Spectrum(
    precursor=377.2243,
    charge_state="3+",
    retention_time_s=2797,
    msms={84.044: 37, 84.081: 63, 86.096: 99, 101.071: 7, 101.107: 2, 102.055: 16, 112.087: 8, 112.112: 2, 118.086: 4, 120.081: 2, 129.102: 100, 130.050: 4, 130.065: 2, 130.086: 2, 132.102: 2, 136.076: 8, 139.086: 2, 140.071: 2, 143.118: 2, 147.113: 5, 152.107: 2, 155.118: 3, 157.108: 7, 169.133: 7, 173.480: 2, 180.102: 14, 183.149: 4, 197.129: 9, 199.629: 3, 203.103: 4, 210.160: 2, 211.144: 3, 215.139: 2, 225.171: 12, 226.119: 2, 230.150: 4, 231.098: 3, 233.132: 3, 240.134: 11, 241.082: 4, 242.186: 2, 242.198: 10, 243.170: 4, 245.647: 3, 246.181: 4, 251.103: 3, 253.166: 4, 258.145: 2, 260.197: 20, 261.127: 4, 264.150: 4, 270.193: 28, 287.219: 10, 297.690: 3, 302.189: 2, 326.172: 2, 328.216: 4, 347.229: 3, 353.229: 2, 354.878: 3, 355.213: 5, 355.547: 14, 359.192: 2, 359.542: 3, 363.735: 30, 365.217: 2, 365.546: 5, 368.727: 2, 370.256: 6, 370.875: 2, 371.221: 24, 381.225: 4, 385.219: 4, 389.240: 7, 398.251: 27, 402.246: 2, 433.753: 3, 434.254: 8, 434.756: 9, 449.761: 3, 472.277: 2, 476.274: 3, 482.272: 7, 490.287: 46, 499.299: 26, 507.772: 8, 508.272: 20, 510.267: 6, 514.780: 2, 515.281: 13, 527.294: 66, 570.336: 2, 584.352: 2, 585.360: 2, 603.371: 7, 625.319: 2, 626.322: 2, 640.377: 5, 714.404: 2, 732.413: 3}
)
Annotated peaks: 84.044 is immonium E-H2O; 84.081 is immonium K-NH3; 86.096 is immonium L/I; 101.071 is immonium Q; 101.107 is immonium K; 102.055 is immonium E; 112.087 is immonium R-NH3; 132.102 is y1; 199.629 is b3²⁺; 242.186 is y2-H2O; 242.198 is a2; 243.170 is y2-NH3; 245.647 is y4²⁺; 253.166 is b2-NH3; 260.197 is y2; 264.150 is b4²⁺; 270.193 is b2; 302.189 is y5²⁺; 359.192 is TEK internal; 370.256 is a3; 381.225 is b3-NH3; 389.240 is y3; 398.251 is b3; 472.277 is y4-H2O; 490.287 is y4; 499.299 is a4; 510.267 is b4-NH3; 527.294 is b4; 585.360 is y5-H2O; 603.371 is y5; 640.377 is b5; 714.404 is y6-H2O; 732.413 is y6
Best match: RLQELTEKL, 99%
Chemical formula: C49H88N14O16 | Calculated monoisotopic mass: 1128.6503 Da | Matched intensity: 54% | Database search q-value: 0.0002 | Observed mass: 1128.651 Da | Order not shown by the fragments: R1-L2

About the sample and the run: Sampled organism(s): Homo sapiens. Recorded for this sample: run type: fraction series; strain: SK-N-MC expressing HLA-A*02:01; material: cells; health: Ewing sarcoma; treatment: interferon gamma; dose: 100 IU/mL; time: 24 h; extract: HLA class I peptides (bb7.2 immunoprecipitation); fraction: 9. No digest: the peptides were measured without adding a protease. These are HCD spectra acquired on Orbitrap Fusion.